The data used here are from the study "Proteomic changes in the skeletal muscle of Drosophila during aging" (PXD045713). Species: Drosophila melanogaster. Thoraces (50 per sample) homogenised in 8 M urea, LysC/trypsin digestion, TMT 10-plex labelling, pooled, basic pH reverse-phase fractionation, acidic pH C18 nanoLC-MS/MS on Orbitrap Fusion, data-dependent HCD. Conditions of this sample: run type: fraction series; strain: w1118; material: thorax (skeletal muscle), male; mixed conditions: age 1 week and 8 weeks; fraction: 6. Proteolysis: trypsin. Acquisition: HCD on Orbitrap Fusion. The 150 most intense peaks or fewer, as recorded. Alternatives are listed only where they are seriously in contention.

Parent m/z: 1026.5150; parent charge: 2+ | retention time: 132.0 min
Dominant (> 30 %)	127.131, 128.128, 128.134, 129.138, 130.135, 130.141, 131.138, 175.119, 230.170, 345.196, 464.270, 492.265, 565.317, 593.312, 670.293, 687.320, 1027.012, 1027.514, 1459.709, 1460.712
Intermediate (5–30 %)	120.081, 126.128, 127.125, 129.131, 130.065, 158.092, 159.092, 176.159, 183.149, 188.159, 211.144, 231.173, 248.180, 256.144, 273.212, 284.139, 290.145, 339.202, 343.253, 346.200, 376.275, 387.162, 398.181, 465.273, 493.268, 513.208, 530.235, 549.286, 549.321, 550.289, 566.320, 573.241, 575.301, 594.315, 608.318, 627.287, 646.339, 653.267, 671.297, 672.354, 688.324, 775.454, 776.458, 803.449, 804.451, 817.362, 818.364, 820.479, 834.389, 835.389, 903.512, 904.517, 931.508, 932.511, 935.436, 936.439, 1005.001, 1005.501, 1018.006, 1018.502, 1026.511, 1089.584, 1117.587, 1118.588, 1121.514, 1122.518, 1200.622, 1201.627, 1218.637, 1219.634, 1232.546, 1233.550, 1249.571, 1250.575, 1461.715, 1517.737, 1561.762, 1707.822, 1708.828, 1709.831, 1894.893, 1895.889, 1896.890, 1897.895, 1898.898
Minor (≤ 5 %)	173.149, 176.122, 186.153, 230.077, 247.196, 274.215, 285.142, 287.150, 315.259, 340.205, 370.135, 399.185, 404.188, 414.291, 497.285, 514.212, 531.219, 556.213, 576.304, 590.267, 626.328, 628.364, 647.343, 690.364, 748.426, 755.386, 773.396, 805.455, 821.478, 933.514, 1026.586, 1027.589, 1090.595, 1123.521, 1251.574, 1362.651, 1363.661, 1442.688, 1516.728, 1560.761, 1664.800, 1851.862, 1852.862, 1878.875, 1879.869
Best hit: [TMT6plex]-DFTPIQWTFPWNDR [confident, 99%]
Calculated mass: 2051.0104 Da
Error: +2.5 ppm
Intensity explained: 79%
Bond coverage: 13 of 13
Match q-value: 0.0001
Observed mass: 2051.015 Da
Order not fixed by the main ion series: none
Peak labels: 120.081 [immonium F], 126.128 [reporter], 127.125 [reporter], 127.131 [reporter], 128.128 [reporter], 128.134 [reporter], 129.131 [reporter], 129.138 [reporter], 130.135 [reporter], 130.141 [reporter], 131.138 [reporter], 158.092 [y(1)-NH3], 159.092 [immonium W], 175.119 [y(1)], 176.122 [y(1) iso1], 183.149 [internal PI-CO], 211.144 [internal PI], 230.077 [internal ND], 230.170 [intact tag], 231.173 [intact tag iso1], 256.144 [internal PW-CO], 284.139 [internal PW], 285.142 [internal PW iso1], 290.145 [y(2)], 339.202 [internal PIQ], 340.205 [internal PIQ iso1], 345.196 [b(1)], 346.200 [b(1) iso1], 387.162 [y(3)-NH3], 398.181 [internal PWN], 399.185 [internal PWN iso1], 404.188 [y(3)], 464.270 [a(2)], 465.273 [a(2) iso1], 492.265 [b(2)], 493.268 [b(2) iso1], 513.208 [internal PWND], 514.212 [internal PWND iso1], 565.317 [a(3)], 566.320 [a(3) iso1], 573.241 [y(4)-NH3], 575.301 [b(3)-H2O], 576.304 [b(3)-H2O iso1], 590.267 [y(4)], 593.312 [b(3)], 594.315 [b(3) iso1], 626.328 [internal PIQWT], 670.293 [y(5)-NH3], 671.297 [y(5)-NH3 iso1], 672.354 [b(4)-H2O], 687.320 [y(5)], 688.324 [y(5) iso1], 690.364 [b(4)], 773.396 [internal PIQWTF], 775.454 [a(5)], 776.458 [a(5) iso1], 803.449 [b(5)], 804.451 [b(5) iso1], 805.455 [b(5) iso2], 817.362 [y(6)-NH3], 818.364 [y(6)-NH3 iso1], 834.389 [y(6)], 835.389 [y(6) iso1], 903.512 [a(6)], 904.517 [a(6) iso1], 931.508 [b(6)], 932.511 [b(6) iso1], 933.514 [b(6) iso2], 935.436 [y(7)], 936.439 [y(7) iso1], 1018.006 [parent-NH3++], 1018.502 [parent-NH3++ iso1], 1026.511 [parent++], 1089.584 [a(7)], 1090.595 [a(7) iso1], 1117.587 [b(7)], 1118.588 [b(7) iso1], 1121.514 [y(8)], 1122.518 [y(8) iso1], 1123.521 [y(8) iso2], 1200.622 [b(8)-H2O], 1218.637 [b(8)], 1219.634 [b(8) iso1], 1232.546 [y(9)-NH3], 1233.550 [y(9)-NH3 iso1], 1249.571 [y(9)], 1250.575 [y(9) iso1], 1251.574 [y(9) iso2], 1362.651 [y(10)], 1363.661 [y(10) iso1], 1442.688 [y(11)-NH3], 1459.709 [y(11)], 1460.712 [y(11) iso1], 1461.715 [y(11) iso2], 1560.761 [y(12)], 1707.822 [y(13)]